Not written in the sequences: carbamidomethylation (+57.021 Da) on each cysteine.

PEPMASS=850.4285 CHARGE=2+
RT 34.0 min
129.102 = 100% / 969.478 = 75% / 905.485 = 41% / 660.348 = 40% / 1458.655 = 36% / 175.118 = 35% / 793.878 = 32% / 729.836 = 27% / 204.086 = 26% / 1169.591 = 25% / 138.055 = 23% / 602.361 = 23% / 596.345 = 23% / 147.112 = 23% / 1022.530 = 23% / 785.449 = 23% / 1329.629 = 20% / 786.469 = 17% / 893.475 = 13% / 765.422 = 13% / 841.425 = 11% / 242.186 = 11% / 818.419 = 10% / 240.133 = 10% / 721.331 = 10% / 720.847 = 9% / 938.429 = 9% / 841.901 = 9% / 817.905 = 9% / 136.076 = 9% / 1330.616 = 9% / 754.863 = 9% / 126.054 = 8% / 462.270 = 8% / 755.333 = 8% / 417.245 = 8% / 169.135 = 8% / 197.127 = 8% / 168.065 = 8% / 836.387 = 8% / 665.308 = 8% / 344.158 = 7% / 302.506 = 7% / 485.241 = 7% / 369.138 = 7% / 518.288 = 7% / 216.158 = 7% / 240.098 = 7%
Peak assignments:
- y1, 175.12
- y3, 417.25
- y5, 602.36
- y6, 765.42
- y7, 893.48
- y8, 1022.53
- y9, 1169.59
- y10, 1329.63
- y10++, 665.31
- y11, 1458.66
- y11++, 729.84
- y12++, 793.88
- b2, 242.19
- b12-NH3++, 754.86
- precursor-H2O++, 841.43
- int YGKI, 462.27
- Imm-Y, 136.08
Assignment: LKECFEQYGKIER [firm, 99%]
PTMs: only the fixed ones | Elemental formula: C75H118N20O23S | Monoisotopic mass: 1698.8399 Da | Mass error: +1.5 ppm | Cleavages seen: 10 of 12 | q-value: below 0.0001 | Observed mass: 1698.842 Da | Stretches of unproven order: G9-K10, I11-E12

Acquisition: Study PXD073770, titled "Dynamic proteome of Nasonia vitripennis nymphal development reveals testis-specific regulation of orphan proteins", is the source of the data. Species of origin: Nasonia vitripennis. Digestion: trypsin. Data were collected on Q Exactive HF.